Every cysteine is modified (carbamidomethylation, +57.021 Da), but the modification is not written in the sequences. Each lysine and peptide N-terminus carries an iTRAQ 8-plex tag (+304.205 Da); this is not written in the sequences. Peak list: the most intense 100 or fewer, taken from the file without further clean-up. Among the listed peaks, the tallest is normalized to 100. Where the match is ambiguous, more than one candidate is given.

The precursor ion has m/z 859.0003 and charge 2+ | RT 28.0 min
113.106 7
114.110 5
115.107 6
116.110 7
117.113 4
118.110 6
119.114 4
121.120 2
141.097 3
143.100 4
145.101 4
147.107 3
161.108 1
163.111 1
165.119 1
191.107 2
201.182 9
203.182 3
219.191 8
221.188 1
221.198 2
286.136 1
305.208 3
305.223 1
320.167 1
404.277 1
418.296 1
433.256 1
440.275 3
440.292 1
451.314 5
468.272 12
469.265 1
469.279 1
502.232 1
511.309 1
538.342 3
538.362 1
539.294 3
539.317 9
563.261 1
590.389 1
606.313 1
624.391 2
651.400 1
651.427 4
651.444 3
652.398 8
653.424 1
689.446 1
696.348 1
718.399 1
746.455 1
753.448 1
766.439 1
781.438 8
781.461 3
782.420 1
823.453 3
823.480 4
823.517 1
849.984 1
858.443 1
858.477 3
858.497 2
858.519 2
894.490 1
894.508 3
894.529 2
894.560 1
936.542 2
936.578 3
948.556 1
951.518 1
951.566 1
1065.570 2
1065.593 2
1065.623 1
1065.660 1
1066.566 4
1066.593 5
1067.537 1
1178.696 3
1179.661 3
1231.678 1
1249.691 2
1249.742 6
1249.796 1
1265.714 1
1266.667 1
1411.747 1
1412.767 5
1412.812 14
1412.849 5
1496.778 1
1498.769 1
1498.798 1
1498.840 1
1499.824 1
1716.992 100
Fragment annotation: 451.314 -> y1+, 538.342 -> y2+, 651.427 -> y3+, 823.480 -> y5+, 936.578 -> y6+, 1065.623 -> y7+, 1178.696 -> y8+, 1249.742 -> y9+, 468.272 -> b1+, 539.317 -> b2+, 652.398 -> b3+, 781.438 -> b4+, 894.529 -> b5+, 1066.566 -> b7+, 1179.661 -> b8+, 1266.667 -> b9+, 440.275 -> a1+, 511.309 -> a2+, 624.391 -> a3+, 753.448 -> a4+, 849.984 -> p-H2O++, 1716.992 -> p+, 113.106 -> tag reporter, 114.110 -> tag reporter, 115.107 -> tag reporter, 116.110 -> tag reporter, 117.113 -> tag reporter, 118.110 -> tag reporter, 119.114 -> tag reporter, 121.120 -> tag reporter, 469.279 -> b1+ iso1
Proposed sequence: YALELGDLSK
Estimated confidence: 99%
Mods: only the fixed ones | Elemental formula: C64[13C]14H129N17[15N]2O23 | Intensity explained: 63% | Bond coverage: 8 of 9 | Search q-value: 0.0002

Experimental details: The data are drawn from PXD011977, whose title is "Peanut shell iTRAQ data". Organism of origin: Arachis hypogaea. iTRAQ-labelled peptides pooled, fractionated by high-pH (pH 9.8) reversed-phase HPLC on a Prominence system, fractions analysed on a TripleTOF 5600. Conditions of this sample: run type: fraction series; material: shell; extract: high-pH reversed-phase peptide fraction; itraq channels: mixed treatment conditions. Protease for the digest: trypsin. MS used: TripleTOF 5600.